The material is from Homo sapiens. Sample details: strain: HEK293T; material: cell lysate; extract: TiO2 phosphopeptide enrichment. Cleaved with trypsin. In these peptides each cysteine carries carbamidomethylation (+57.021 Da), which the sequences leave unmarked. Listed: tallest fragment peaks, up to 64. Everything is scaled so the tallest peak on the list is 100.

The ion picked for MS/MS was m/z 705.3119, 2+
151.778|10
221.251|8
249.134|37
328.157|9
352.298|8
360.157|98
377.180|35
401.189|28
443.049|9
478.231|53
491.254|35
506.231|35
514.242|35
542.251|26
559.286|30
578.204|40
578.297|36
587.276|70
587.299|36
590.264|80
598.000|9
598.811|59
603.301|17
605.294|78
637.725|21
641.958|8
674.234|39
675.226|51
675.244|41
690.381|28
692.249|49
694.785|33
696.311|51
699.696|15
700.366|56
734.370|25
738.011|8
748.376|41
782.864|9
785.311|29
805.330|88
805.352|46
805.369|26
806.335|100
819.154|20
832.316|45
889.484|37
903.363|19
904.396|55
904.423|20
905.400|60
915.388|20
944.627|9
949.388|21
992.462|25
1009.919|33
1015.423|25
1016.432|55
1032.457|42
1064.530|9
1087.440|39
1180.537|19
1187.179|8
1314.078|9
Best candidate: ETFQVLNMY[+79.9663]GK
Reliability: 99%
Competing matches: none close
Chemical formula: C60H93N14O21PS
Precursor mass error: -0.4 ppm
Share of listed intensity explained: 44%
Cleavages seen: 6 of 10
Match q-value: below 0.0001
Protein's organism: Homo sapiens
Measured neutral mass: 1408.609 Da
Marked peaks:
360.16: b3-H2O+
377.18: int TFQ
478.23: a4+
506.23: b4+
578.20: y4+
587.28: b5-H2O+
590.26: y9++
605.29: b5+
675.23: y5-NH3+
692.25: y5+
696.31: precursor-H2O++
700.37: b6-H2O+
805.33: y6+
904.40: y7+
905.40: y7+ isotope
1015.42: y8-NH3+
1032.46: y8+